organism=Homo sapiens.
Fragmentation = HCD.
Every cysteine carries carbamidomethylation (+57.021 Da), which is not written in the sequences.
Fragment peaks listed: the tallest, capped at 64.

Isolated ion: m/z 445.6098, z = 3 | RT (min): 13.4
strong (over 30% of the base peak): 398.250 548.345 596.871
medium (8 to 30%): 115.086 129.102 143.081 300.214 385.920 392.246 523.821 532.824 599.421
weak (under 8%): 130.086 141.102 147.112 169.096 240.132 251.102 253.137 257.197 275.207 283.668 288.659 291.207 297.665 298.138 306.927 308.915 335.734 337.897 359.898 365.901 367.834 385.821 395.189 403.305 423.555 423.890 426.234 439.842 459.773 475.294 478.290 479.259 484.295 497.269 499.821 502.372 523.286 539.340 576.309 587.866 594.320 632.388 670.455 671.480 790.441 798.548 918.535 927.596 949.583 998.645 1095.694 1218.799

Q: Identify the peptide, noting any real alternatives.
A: AAPPAEKAPVKKK
Confidence: 99%

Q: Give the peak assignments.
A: 115.086 a2+, 129.102 y1-H2O+, 130.086 y1-NH3+, 141.102 int AP-CO, 143.081 b2+, 147.112 y1+, 169.096 int AP, 240.132 b3+, 257.197 y2-H2O+, 275.207 y2+, 298.138 int PAE, 300.214 y5++, 335.734 y6++, 365.901 y10+++, 395.189 int PPAE, 398.250 y11+++, 403.305 y3+, 426.234 int PAEK, 497.269 int PAEKA, 499.821 y9++, 502.372 y4+, 523.286 int PPAEK, 539.340 y10-H2O++, 548.345 y10++, 587.866 y11-H2O++, 594.320 int PPAEKA, 596.871 y11++, 599.421 y5+, 632.388 y12++, 670.455 y6+, 798.548 y7+, 927.596 y8+, 998.645 y9+, 1095.694 y10+